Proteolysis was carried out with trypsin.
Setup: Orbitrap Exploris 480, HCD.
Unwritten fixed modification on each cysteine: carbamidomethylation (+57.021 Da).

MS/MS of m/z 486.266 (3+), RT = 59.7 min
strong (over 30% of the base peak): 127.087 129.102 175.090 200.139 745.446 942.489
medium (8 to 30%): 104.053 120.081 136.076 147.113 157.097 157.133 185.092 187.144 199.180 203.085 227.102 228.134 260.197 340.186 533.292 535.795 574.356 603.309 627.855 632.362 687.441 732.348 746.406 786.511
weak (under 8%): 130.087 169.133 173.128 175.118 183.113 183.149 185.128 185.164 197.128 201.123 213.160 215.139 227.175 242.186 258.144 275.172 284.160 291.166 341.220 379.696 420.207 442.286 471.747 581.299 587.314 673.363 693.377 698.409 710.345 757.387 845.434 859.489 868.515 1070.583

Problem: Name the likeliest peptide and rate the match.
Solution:
- AMAIKPIEAIRDE - confident, 99%

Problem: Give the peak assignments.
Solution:
ion	m/z
y5	603.309
y6	732.348
y7	845.434
y8	942.489
y8^2	471.747
y9	1070.583
y9^2	535.795
y11^2	627.855
y12^2	693.377
b2	203.085
a2	175.090
PIE internal	340.186
imm M	104.053

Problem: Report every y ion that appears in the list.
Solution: y5, y6, y7, y8, y9, y11 and y12.

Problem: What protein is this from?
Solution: ABC transporter, ATP-binding protein (BT_2496, Q8A4V1, Bacteroides thetaiotaomicron), residues 401 to 413; the same sequence is also encoded elsewhere (other genes: 9).

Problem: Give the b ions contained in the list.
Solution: b2.

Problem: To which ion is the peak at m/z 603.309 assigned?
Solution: m/z 603.309 is assigned as y5, that is, the last 5 residues (AIRDE), charge 1+.